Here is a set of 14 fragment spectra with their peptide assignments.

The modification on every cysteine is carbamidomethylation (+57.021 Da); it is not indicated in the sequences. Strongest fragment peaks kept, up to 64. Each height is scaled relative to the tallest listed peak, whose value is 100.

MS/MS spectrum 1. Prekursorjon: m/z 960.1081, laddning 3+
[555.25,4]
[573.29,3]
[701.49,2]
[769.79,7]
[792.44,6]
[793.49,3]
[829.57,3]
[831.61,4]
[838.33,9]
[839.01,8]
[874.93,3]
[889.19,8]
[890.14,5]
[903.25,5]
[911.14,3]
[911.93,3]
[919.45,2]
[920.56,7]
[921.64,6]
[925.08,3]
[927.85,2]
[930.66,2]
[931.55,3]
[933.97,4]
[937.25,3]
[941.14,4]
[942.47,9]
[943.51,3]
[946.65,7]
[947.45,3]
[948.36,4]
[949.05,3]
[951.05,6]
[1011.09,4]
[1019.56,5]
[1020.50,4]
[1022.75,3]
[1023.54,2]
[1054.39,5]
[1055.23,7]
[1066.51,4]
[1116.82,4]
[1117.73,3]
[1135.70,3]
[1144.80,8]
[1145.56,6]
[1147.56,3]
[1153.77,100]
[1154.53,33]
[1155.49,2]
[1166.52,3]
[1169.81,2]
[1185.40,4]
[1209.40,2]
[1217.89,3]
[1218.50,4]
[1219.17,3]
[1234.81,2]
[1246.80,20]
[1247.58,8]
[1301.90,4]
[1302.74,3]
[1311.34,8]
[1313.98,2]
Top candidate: EGAEGEPTSEDTPSKESQVQFEDLLR
How sure: almost certain
Assignments: {"b6+": 573.29, "y6+": 792.44, "y6+ 13C": 793.49, "y14++": 838.33, "y7+": 920.56, "y8+": 1019.56, "y8+ 13C": 1020.50, "y20-H2O++": 1144.80, "y9+": 1147.56, "y20++": 1153.77, "y22++": 1246.80}

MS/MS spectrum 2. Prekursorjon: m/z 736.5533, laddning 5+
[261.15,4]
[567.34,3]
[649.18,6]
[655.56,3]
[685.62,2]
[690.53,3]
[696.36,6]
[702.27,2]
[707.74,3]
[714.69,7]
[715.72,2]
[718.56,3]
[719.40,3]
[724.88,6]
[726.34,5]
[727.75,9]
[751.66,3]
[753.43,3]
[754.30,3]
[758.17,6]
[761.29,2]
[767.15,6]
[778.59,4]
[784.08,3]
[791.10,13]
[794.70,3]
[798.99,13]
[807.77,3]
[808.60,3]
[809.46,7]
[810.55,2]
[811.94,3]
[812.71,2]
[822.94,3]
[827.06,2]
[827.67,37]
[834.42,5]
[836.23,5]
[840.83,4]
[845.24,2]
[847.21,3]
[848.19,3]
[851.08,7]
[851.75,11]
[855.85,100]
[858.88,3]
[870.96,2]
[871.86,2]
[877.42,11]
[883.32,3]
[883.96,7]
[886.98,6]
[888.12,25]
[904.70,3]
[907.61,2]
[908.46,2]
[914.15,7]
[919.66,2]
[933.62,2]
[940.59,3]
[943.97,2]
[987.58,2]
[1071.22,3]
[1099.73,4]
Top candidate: MELNYDREEEAGTPVHIVNWLNQMLEGEHPK
How sure: almost certain
Assignments: {"b2+": 261.15, "y5+": 567.34, "y6+": 696.36, "b19-H2O+++ or b19-NH3+++": 727.75, "y21+++": 791.10, "y7+": 809.46, "y7+ 13C": 810.55, "y8+": 940.59, "y18++": 1071.22}

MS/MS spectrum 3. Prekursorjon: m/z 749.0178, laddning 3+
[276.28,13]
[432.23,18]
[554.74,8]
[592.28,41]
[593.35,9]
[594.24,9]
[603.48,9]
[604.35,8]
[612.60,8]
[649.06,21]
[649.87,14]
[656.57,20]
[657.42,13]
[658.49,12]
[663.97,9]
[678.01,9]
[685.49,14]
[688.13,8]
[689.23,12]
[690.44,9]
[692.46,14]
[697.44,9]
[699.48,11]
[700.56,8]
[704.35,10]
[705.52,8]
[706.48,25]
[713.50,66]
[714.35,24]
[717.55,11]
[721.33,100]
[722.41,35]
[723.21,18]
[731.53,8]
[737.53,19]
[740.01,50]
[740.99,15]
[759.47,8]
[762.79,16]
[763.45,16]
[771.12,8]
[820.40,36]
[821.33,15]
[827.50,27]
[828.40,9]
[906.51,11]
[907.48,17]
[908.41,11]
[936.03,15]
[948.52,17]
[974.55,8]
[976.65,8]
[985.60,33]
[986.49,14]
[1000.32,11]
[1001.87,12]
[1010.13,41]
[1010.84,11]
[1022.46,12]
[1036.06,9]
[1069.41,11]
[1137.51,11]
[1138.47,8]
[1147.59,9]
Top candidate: ILAVHPEDFDCQVECGVTR
How sure: almost certain
Assignments: {"y2+": 276.28, "y4+": 432.23, "y9++": 554.74, "y5+": 592.28, "y5+ 13C": 593.35, "y10++": 612.60, "b12-H2O++ or y6-NH3+": 704.35, "b12++": 713.50, "y6+": 721.33, "y6+ 13C": 722.41, "b13++": 762.79, "y7+": 820.40, "y7+ 13C": 821.33, "b14++": 827.50, "b15++": 907.48, "b16++": 936.03, "y8+": 948.52, "y16++": 974.55, "b17++": 985.60, "y17++": 1010.13, "b9+": 1022.46, "b18++": 1036.06, "b10+": 1137.51, "b10+ 13C": 1138.47}

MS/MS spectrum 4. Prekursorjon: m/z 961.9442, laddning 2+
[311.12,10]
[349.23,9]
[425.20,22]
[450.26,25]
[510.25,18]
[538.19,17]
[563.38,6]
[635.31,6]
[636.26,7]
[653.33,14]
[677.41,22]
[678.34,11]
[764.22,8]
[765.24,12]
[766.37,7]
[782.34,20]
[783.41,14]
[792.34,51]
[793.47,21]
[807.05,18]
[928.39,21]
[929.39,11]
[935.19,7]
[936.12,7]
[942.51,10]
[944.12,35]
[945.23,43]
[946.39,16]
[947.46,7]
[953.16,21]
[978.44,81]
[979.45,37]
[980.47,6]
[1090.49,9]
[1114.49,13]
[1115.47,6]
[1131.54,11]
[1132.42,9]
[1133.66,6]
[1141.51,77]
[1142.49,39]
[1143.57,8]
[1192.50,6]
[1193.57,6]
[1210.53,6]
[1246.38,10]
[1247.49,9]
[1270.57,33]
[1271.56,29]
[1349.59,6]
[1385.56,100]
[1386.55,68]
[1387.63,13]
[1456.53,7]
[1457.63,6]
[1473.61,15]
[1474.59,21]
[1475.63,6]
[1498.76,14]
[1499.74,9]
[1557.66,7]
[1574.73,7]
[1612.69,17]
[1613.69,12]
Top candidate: YFNIDEYWDNLTTTK
How sure: almost certain
Assignments: {"b2+": 311.12, "y3+": 349.23, "b3+": 425.20, "y4+": 450.26, "a4+": 510.25, "b4+": 538.19, "y5+": 563.38, "b5-H2O+": 635.31, "b5-NH3+": 636.26, "b5+": 653.33, "y6+": 677.41, "y6+ 13C": 678.34, "b6-H2O+": 764.22, "b6-NH3+": 765.24, "b6-NH3+ 13C": 766.37, "b6+": 782.34, "y7+": 792.34, "y7+ 13C": 793.47, "y13++": 807.05, "b7-NH3+": 928.39, "b7-NH3+ 13C": 929.39, "b7+": 945.23, "b7+ 13C": 946.39, "prec-H2O++": 953.16, "y8+": 978.44, "y8+ 13C": 979.45, "b8-NH3+": 1114.49, "b8-NH3+ 13C": 1115.47, "b8+": 1131.54, "b8+ 13C": 1132.42, "y9+": 1141.51, "y9+ 13C": 1142.49, "b9+": 1246.38, "b9+ 13C": 1247.49, "y10+": 1270.57, "y10+ 13C": 1271.56, "y11+": 1385.56, "y11+ 13C": 1386.55, "b11-NH3+": 1456.53, "b11-NH3+ 13C": 1457.63, "b11+": 1473.61, "y12+": 1498.76, "y12+ 13C": 1499.74, "b12-NH3+": 1557.66, "b12+": 1574.73, "y13+": 1612.69, "y13+ 13C": 1613.69}

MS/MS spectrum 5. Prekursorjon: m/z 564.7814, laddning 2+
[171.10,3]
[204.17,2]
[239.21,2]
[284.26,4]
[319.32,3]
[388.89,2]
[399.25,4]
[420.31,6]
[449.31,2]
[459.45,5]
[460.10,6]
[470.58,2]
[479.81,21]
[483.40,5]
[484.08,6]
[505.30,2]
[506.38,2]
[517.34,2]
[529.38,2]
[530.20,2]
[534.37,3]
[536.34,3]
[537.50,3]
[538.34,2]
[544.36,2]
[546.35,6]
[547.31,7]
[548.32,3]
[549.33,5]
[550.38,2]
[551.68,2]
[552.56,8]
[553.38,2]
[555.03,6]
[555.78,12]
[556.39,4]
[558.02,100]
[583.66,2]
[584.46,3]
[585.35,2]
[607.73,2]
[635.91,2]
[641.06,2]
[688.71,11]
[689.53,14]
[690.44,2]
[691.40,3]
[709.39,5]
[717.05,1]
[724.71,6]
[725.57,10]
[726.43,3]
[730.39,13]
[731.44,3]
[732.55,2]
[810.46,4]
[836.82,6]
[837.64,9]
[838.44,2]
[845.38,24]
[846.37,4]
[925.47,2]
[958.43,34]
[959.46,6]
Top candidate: GILDYFTDGK
How sure: almost certain
Assignments: {"b2+": 171.10, "y2+": 204.17, "b3+": 284.26, "y3+": 319.32, "b4+": 399.25, "y4+": 420.31, "y8++": 479.81, "a5+": 534.37, "y9++": 536.34, "b5-H2O+": 544.36, "y5-H2O+": 549.33, "prec-H2O++": 555.78, "b6-H2O+": 691.40, "b6+": 709.39, "y6+": 730.39, "y6+ 13C": 731.44, "b7+": 810.46, "y7+": 845.38, "y7+ 13C": 846.37, "b8+": 925.47, "y8+": 958.43, "y8+ 13C": 959.46}

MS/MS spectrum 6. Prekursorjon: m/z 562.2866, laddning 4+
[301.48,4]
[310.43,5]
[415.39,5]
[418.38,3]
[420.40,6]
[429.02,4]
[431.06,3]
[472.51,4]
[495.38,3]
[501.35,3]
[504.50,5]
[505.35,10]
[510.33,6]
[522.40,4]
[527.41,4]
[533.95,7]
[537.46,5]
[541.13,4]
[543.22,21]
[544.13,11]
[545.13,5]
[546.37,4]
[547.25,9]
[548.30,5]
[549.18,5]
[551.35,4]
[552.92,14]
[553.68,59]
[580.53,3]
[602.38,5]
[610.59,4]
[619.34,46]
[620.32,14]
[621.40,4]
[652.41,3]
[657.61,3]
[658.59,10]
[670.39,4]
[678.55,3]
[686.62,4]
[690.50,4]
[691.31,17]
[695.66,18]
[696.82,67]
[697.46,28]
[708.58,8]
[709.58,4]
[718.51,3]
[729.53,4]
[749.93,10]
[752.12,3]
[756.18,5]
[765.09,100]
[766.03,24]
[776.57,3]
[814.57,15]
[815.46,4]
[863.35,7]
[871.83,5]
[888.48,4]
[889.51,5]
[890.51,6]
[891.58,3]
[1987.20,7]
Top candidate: GTDEHFGISDKIDIVNSTLGK
How sure: almost certain
Assignments: {"y6++": 310.43, "y4+": 418.38, "y5+": 505.35, "b15+++": 543.22, "y6-NH3+": 602.38, "y6+": 619.34, "y6+ 13C": 620.32, "y18+++": 658.59, "y13++": 695.66, "y19+++": 696.82, "b13++": 708.58, "y7+": 718.51, "y14++": 752.12, "b14++": 765.09, "b15++": 814.57}

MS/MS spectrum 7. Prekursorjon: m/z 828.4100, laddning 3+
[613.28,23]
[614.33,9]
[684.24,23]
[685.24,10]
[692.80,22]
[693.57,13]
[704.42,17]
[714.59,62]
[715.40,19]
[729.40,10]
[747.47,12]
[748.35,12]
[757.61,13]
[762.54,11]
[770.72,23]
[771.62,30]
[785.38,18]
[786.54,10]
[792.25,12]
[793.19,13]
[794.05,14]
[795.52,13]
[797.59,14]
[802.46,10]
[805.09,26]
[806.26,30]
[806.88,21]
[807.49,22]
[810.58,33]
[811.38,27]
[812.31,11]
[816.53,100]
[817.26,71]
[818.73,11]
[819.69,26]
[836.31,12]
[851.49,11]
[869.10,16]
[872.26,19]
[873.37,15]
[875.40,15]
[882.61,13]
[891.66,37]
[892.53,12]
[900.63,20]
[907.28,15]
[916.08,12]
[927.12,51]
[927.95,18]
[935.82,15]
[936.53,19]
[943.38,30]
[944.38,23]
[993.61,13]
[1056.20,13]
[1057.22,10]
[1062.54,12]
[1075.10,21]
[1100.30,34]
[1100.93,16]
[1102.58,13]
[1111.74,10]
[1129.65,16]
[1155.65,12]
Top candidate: LYGAAATVQPLDNLIASTADYCR
How sure: highly likely
Assignments: {"y4+": 613.28, "y4+ 13C": 614.33, "y5+": 684.24, "y5+ 13C": 685.24, "b14++": 714.59, "b8-H2O+": 729.40, "b8+": 747.47, "y6+": 785.38, "y6+ 13C": 786.54, "y14++": 805.09, "y15++": 869.10, "y7+": 872.26, "b9+": 875.40, "b18-H2O++": 891.66, "b18++": 900.63, "b19-H2O++": 927.12, "y8+": 943.38, "y8+ 13C": 944.38, "b20++": 993.61, "b21++": 1075.10}

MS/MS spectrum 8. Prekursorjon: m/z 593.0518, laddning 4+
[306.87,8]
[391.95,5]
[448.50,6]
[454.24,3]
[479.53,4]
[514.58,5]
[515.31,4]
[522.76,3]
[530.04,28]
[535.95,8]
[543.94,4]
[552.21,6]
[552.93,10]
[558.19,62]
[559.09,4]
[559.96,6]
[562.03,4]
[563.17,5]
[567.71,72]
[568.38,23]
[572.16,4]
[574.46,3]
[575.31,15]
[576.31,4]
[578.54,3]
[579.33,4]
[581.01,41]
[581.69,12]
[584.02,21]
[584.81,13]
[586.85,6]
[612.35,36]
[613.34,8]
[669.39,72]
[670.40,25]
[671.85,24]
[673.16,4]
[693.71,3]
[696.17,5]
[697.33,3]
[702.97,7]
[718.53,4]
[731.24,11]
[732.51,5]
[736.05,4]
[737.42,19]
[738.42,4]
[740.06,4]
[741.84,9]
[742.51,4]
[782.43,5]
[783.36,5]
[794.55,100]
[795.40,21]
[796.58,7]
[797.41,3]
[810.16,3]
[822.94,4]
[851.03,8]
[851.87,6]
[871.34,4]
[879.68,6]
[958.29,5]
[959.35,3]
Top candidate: KRPSGSSSSDNAPAMNIGPPTAVK
How sure: highly likely
Assignments: {"y5+": 515.31, "b16+++": 530.04, "b17+++": 567.71, "y6+": 612.35, "y7+": 669.39, "y7+ 13C": 670.40, "b14++": 671.85, "b15++": 737.42, "b23+++ or y23-H2O+++": 741.84, "y8+": 782.43, "b16++": 794.55, "b17++": 851.03}

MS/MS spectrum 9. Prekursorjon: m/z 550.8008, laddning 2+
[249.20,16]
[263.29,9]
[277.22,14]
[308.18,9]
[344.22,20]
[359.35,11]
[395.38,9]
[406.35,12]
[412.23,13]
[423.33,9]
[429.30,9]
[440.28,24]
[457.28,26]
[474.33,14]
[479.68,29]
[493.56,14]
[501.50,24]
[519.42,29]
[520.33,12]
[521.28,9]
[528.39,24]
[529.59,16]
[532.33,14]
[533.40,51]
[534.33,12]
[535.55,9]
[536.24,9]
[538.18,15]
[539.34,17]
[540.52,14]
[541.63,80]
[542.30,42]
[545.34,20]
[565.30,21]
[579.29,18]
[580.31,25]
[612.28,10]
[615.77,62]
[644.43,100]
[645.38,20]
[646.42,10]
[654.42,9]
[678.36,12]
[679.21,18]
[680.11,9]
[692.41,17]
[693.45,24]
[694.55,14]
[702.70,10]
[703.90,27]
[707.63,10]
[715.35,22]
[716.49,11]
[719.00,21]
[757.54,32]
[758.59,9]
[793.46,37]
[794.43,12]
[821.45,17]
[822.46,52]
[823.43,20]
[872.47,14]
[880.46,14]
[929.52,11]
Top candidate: NGGDIVADVLK
How sure: almost certain
Assignments: {"b4+": 344.22, "y3+": 359.35, "b5+": 457.28, "y4+": 474.33, "b6-NH3+": 539.34, "prec-H2O++": 541.63, "y5+": 545.34, "y6+": 644.43, "y6+ 13C": 645.38, "y7+": 757.54, "y7+ 13C": 758.59, "y8+": 872.47, "y9+": 929.52}

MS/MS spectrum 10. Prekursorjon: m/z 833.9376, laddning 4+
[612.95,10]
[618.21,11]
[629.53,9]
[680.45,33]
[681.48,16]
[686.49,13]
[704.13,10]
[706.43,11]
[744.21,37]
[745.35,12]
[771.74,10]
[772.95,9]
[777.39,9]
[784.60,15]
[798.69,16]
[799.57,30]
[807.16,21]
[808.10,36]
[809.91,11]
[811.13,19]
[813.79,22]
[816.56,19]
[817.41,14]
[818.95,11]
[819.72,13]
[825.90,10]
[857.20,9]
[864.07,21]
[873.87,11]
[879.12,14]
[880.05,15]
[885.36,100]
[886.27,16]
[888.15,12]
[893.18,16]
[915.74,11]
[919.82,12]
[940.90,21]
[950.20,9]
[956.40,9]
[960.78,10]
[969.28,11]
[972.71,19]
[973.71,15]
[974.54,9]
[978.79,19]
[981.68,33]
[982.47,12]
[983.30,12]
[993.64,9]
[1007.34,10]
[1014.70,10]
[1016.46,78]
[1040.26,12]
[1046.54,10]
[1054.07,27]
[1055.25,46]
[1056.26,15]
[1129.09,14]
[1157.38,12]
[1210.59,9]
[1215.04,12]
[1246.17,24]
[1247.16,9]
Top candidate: KLIEPVPQDGFFNNLNHPDWGAVDDILIR
How sure: highly likely
Assignments: {"b11++": 612.95, "y5+": 629.53, "b6+": 680.45, "b6+ 13C": 681.48, "b12++": 686.49, "y6+": 744.21, "y6+ 13C": 745.35, "b7+": 777.39, "y14++": 811.13, "b15++": 857.20, "y23+++": 885.36, "y17++": 981.68, "y18++": 1055.25}

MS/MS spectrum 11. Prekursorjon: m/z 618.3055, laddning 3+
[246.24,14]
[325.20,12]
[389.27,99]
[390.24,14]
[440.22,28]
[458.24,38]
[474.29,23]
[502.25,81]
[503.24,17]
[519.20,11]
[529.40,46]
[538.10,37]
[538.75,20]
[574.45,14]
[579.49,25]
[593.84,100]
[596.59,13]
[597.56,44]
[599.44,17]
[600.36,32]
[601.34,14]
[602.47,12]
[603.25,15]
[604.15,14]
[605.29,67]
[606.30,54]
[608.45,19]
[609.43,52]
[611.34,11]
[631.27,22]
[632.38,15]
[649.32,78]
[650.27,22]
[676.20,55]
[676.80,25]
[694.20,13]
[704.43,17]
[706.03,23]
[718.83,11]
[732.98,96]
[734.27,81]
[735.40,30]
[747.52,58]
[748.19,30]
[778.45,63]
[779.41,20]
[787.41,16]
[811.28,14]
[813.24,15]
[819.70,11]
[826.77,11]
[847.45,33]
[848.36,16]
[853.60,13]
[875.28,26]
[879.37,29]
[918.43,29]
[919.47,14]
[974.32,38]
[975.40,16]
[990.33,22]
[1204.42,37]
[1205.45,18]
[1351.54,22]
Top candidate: VPDYVEGDVTEFINQK
How sure: highly likely
Assignments: {"y5++": 325.20, "y3+": 389.27, "y3+ 13C": 390.24, "y7++": 440.22, "y4+": 502.25, "y4+ 13C": 503.24, "b10-H2O++": 529.40, "b10++": 538.10, "b11-H2O++": 593.84, "b11++": 603.25, "y5-H2O+ or y11-H2O++": 631.27, "y5+": 649.32, "y5+ 13C": 650.27, "b12++": 676.20, "b13++": 732.98, "y6+": 778.45, "y6+ 13C": 779.41, "b8+": 875.28, "y7+": 879.37, "b9+": 974.32, "b9+ 13C": 975.40, "b11+": 1204.42, "b11+ 13C": 1205.45, "b12+": 1351.54}

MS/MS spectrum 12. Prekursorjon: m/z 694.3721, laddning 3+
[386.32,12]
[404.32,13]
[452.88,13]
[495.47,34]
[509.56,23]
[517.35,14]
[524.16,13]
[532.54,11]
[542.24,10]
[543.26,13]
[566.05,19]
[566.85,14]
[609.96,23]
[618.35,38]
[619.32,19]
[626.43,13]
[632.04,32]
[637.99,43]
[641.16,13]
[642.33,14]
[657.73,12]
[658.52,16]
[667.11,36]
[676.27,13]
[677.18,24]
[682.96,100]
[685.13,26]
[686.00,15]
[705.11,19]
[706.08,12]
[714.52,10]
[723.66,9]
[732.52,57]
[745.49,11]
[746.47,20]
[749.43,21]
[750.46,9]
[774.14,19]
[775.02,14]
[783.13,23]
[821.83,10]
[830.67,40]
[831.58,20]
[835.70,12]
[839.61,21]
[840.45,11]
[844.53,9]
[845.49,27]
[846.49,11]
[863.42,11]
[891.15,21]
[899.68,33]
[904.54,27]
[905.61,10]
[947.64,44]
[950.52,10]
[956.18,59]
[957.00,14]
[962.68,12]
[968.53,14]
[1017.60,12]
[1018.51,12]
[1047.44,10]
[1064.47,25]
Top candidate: AVLQELHLLNSNMTIEQK
How sure: almost certain
Assignments: {"y3+": 404.32, "b8++": 452.88, "b9++": 509.56, "y4+": 517.35, "b11++": 609.96, "y5+": 618.35, "y5+ 13C": 619.32, "y16+++": 637.99, "b12++": 667.11, "y12++": 714.52, "b13++": 732.52, "y6+": 749.43, "y6+ 13C": 750.46, "b14++": 783.13, "b15-H2O++": 830.67, "y14++": 835.70, "b15++": 839.61, "y7+": 863.42, "y15++": 899.68, "b8+": 904.54, "b8+ 13C": 905.61, "y8+": 950.52, "y16++": 956.18, "b9+": 1017.60, "y9+": 1064.47}

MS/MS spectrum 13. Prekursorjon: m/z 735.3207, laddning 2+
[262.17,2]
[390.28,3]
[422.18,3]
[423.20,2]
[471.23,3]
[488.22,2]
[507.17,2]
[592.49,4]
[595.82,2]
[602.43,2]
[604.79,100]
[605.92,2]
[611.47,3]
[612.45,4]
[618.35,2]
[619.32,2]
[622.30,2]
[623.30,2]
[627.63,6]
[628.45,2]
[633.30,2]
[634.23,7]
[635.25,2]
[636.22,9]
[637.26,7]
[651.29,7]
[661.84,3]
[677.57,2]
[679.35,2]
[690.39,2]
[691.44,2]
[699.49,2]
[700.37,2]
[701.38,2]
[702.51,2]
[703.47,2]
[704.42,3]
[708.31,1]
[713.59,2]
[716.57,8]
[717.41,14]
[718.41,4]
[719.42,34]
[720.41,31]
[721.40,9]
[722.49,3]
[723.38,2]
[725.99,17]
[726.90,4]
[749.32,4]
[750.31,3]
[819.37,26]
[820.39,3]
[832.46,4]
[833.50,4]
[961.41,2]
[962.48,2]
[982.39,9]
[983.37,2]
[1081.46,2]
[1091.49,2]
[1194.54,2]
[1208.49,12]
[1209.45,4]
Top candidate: FNPEYPDEMTAR
How sure: highly likely
Assignments: {"b4-NH3+": 471.23, "b4+": 488.22, "y10++": 604.79, "a5+": 623.30, "b5-NH3+": 634.23, "b5-NH3+ 13C": 635.25, "b5+": 651.29, "y11++": 661.84, "y6-H2O+": 704.42, "prec-H2O++": 725.99, "y7+": 819.37, "y7+ 13C": 820.39, "y8+": 982.39, "y8+ 13C": 983.37, "y10+": 1208.49, "y10+ 13C": 1209.45}

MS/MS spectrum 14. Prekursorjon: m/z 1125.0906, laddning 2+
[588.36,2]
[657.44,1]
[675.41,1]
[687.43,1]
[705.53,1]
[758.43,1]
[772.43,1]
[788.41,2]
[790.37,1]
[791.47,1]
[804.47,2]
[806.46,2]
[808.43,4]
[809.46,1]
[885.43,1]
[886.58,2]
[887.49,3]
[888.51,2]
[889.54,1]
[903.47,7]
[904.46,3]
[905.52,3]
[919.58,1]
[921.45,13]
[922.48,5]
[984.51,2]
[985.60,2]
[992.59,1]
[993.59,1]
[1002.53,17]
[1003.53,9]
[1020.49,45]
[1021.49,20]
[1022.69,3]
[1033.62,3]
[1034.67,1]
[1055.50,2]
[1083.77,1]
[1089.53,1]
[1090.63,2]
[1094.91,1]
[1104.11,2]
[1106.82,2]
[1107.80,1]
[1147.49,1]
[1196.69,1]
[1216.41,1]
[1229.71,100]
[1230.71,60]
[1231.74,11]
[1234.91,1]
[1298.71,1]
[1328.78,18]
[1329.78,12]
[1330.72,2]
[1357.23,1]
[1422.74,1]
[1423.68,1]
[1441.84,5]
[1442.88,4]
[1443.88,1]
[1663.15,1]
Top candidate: DTFTDDLLVPVFQAVLQEAK
How sure: highly likely
Assignments: {"b7+": 808.43, "b7+ 13C": 809.46, "b8-H2O+": 903.47, "b8+": 921.45, "b8+ 13C": 922.48, "b9-H2O+": 1002.53, "b9-H2O+ 13C": 1003.53, "b9+": 1020.49, "b9+ 13C": 1021.49, "y9+": 1033.62, "y9+ 13C": 1034.67, "y11+": 1229.71, "y11+ 13C": 1230.71, "y12+": 1328.78, "y12+ 13C": 1329.78, "y13+": 1441.84, "y13+ 13C": 1442.88}

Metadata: Derived from Magallana gigas. Proteins were cut into peptides with trypsin. Fragment tolerance: 0.5 m/z.